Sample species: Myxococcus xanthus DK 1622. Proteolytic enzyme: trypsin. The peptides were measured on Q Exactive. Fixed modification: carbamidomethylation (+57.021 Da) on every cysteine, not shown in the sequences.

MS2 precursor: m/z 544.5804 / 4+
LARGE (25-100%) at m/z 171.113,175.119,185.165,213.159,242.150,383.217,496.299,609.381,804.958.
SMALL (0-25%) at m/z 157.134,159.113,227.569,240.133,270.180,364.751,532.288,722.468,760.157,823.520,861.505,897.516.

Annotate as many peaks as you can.
175.119 [y1], 383.217 [y3], 496.299 [y4], 609.381 [y5], 722.468 [y6], 823.520 [y7], 804.958 [y15^2], 861.505 [y16^2], 213.159 [b2], 270.180 [b3], 185.165 [a2], 171.113 [LG internal], 242.150 [GIA internal]

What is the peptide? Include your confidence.
VLGIALSGGRDSLLTLLIAHR [almost certain]